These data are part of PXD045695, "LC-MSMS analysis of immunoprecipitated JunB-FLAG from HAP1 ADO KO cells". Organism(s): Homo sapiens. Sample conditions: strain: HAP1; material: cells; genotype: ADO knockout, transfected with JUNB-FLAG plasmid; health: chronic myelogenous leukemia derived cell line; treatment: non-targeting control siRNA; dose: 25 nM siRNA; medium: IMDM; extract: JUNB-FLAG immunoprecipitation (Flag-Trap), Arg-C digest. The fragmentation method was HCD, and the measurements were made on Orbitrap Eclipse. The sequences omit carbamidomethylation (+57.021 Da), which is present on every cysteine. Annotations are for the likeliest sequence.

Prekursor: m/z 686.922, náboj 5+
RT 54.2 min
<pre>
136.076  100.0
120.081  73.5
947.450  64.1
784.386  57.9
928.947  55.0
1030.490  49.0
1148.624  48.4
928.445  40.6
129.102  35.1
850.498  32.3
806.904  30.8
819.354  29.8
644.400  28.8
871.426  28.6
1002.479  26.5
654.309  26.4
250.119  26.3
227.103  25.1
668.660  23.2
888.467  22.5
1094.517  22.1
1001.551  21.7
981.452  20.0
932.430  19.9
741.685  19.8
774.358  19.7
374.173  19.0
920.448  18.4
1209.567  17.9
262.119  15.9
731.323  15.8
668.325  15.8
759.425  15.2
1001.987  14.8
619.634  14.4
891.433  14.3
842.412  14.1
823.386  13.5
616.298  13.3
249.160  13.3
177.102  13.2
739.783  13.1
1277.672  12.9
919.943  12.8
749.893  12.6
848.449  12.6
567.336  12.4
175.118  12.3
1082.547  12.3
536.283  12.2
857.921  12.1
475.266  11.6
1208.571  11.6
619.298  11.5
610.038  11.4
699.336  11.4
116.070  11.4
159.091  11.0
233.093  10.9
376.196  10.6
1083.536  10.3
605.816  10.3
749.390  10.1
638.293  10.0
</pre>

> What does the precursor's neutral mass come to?
3429.574 Da. Working: subtract the proton mass 1.00728 from the m/z, then multiply by 5.

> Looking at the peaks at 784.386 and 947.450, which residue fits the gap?
Observed difference: 163.064. Matching residue: tyrosine (Y). Residue mass: 163.063.

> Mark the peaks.
136.076 → imm. Y
120.081 → imm. F
947.450 → b9
784.386 → b8
928.947 → y14(2+)+i
1030.490 → y16(2+)
928.445 → y14(2+)
806.904 → y12(2+)
871.426 → y13(2+)
668.660 → y15(3+)+i
1094.517 → b10
741.685 → y17(3+)
920.448 → y14-NH3(2+)+i
262.119 → internal FN
668.325 → y15(3+)
1001.987 → y15(2+)
619.634 → y14(3+)+i
919.943 → y14-NH3(2+)
749.893 → y11(2+)+i
848.449 → y6
175.118 → y1
1082.547 → y8
1208.571 → b11
619.298 → y14(3+)
159.091 → imm. W
605.816 → y9(2+)
749.390 → y11(2+)

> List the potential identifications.
KPGADLSDYFNYGFNEDTWKAYCEKQKR
Posterior probability: 0.99

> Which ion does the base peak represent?
The peak at m/z 136.076 belongs to imm. Y, i.e. the immonium ion of tyrosine.

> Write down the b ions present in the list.
b8, b9, b10 and b11.

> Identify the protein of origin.
Pre-mRNA 3'-end-processing factor FIP1 (FIP1L1, Q6UN15), residues 167 to 194.